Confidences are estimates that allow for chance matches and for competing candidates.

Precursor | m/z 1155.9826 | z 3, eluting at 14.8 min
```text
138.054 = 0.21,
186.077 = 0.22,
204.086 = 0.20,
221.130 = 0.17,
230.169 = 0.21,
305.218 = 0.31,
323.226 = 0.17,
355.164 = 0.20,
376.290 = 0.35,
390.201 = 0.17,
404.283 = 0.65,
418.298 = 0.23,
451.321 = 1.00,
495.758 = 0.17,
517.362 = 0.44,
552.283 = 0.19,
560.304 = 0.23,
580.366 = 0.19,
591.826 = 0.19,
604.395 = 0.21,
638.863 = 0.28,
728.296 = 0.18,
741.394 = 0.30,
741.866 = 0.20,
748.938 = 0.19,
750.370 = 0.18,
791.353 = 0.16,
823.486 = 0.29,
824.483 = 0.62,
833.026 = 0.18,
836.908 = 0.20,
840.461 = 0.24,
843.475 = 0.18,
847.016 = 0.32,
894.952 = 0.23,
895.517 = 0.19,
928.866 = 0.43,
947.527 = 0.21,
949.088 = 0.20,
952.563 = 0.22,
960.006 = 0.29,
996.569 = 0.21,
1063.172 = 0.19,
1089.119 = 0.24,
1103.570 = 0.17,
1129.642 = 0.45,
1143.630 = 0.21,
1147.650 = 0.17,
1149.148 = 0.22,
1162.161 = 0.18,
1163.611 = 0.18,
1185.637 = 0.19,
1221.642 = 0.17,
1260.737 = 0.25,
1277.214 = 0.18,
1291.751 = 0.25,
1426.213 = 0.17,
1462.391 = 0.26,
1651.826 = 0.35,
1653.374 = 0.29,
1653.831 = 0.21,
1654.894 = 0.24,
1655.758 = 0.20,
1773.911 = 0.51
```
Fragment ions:
451.321: y1
580.366: y2
824.483: y4
895.517: y5
996.569: y6
1143.630: y7
1773.911: y12
404.283: b1
517.362: b2
604.395: b3
947.527: b6
1147.650: b8
1260.737: b9
847.016: b10(2+)
1162.161: b15(2+)
1129.642: b8-18
1277.214: b17-18(2+)
376.290: a1
355.164: PEQ internal
Suggested sequence: [TMTpro]-VLSVDESIIK[TMTpro]PEQEFFTAPFEK[TMTpro] (high)
Bond coverage: 13 of 21 | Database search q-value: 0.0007 | Observed mass: 3464.926 Da

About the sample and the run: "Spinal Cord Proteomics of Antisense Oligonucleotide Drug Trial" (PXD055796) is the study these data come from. Material from Homo sapiens was analysed. The sample: run type: fraction series; material: spinal cord tissue; extract: high-pH reversed-phase peptide fraction; fraction: 06. Digested with trypsin. Fragment spectra were generated by HCD and measured on Orbitrap Astral.